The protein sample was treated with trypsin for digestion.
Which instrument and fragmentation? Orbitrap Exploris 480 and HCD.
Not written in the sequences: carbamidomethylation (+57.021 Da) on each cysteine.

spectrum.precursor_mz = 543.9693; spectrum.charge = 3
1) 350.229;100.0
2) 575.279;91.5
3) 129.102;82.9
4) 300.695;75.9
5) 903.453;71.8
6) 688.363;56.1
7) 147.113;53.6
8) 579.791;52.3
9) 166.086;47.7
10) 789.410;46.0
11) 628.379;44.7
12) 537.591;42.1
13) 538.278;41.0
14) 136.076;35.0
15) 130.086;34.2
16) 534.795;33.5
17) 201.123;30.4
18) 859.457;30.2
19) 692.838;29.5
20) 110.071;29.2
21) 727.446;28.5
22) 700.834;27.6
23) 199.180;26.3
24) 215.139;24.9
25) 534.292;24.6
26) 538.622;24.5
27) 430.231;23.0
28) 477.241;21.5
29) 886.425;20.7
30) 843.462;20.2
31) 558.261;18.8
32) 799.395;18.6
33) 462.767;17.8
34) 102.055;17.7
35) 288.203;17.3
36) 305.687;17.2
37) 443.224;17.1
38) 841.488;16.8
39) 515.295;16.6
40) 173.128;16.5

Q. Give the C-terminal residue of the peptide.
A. Lysine (K).

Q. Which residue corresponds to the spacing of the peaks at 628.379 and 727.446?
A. Peak-to-peak difference 99.067; matches valine (V), residue mass 99.068.

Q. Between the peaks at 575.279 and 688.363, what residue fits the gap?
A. The match is leucine or isoleucine (L/I): gap 113.084, residue mass 113.084.

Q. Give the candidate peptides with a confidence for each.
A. RKETIVNTINEQGK
Confidence in the match: 99%

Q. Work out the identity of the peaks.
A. 575.279 (y5), 129.102 (y1-H2O), 903.453 (y8), 688.363 (y6), 147.113 (y1), 789.410 (y7), 628.379 (b5), 130.086 (y1-NH3), 727.446 (b6), 886.425 (y8-NH3), 462.767 (b8-H2O++), 102.055 (Imm-E), 305.687 (b5-H2O++), 443.224 (y4-H2O), 841.488 (b7), 515.295 (b4)

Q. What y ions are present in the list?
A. y1, y5, y6, y7 and y8.

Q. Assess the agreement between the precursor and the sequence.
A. The theoretical m/z is 543.9688, which gives an error of +0.9 ppm.

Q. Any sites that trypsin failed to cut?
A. Uncut after R1 and K2; total 2.

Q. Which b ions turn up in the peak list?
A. b4, b5, b6 and b7.